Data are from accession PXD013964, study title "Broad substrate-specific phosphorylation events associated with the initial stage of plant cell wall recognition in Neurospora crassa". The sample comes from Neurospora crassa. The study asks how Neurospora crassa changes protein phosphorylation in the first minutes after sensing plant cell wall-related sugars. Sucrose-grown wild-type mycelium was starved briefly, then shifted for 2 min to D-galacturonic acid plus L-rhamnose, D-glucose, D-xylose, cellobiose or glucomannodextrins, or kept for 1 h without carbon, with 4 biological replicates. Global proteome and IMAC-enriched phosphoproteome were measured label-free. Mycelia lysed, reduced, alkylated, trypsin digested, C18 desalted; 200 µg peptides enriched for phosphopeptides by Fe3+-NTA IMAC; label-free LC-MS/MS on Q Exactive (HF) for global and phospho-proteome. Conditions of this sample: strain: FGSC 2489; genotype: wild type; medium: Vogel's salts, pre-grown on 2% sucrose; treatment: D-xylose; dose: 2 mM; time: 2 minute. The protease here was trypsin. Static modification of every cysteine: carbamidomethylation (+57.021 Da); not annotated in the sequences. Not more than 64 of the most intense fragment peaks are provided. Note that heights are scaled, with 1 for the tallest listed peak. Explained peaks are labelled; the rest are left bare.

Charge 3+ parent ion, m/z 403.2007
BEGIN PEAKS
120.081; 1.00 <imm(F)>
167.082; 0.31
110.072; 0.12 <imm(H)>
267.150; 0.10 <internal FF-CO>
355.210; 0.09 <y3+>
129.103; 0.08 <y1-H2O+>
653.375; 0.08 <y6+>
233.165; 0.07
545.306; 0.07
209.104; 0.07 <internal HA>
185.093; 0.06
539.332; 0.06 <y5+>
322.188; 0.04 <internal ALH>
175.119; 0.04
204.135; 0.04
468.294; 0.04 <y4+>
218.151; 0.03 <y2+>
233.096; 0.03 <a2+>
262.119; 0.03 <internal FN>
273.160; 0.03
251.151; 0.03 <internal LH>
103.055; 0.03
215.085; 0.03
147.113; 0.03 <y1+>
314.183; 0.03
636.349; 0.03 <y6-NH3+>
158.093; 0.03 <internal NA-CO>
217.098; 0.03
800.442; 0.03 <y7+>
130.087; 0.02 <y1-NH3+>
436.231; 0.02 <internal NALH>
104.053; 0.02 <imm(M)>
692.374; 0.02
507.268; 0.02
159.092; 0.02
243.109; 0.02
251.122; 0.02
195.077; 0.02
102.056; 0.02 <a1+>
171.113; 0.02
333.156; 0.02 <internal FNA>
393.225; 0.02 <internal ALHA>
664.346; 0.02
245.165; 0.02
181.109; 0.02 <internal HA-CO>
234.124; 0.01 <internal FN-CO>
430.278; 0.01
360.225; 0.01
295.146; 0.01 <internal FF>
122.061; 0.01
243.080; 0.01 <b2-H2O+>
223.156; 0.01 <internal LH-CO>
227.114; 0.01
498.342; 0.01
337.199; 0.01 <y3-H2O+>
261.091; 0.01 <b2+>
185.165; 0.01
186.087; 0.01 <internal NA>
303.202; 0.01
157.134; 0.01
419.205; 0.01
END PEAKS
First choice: EMFFNALHAK
Match confidence: almost certain
Modifications: none; Molecular formula: C56H82N14O14S; Theoretical neutral mass: 1206.5856 Da; Matched intensity: 68%; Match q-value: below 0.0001; Source protein: Oxysterol-binding protein (NCU03258, Q7RW03); Residues: 295-304; Observed mass: 1206.580 Da; Residues whose order the peaks leave open: E1-M2